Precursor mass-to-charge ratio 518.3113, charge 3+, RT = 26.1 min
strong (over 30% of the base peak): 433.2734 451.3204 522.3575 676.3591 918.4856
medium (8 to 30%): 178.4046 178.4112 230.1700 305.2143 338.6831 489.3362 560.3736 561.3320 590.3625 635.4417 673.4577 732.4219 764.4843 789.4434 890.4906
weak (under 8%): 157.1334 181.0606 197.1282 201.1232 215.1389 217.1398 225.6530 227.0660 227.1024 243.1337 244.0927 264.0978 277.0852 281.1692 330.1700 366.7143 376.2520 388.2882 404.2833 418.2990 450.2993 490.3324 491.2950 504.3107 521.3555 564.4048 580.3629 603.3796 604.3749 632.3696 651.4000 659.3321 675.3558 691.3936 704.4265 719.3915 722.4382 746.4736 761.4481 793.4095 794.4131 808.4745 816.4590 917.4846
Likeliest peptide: [+304.2071]-QQDLEIAK[+304.2071], probability 0.99
Precursor error: +0.2 ppm | Share of listed intensity explained: 64% | Protein match: GEM-interacting protein (GMIP, Q9P107) | Species: Homo sapiens | Observed mass: 1551.912 Da | Order not fixed by the main ion series: none
Annotation: y1 at 451.3204, y2 at 522.3575, y3 at 635.4417, y4 at 764.4843, b1 at 433.2734, b2 at 561.3320, b3 at 676.3591, b4 at 789.4434, b5 at 918.4856, y4-H2O at 746.4736, b3-NH3 at 659.3321, a4 at 761.4481, a5 at 890.4906, LE-CO internal at 215.1389, LE internal at 243.1337, QD internal at 244.0927, tag ion at 305.2143

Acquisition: The sample is from Homo sapiens. The sample: strain: HCT116; material: cell lysate; extract: soluble fraction after 48-58 °C heat gradient; multiplexed treatments: water control, O-acetyl-ADP-ribose, ADP-ribose, nicotinamide, NAD, AMP (1 mM each). Proteolytic enzyme: trypsin. Peptides were fragmented with HCD and the spectra were recorded on Orbitrap Fusion Lumos.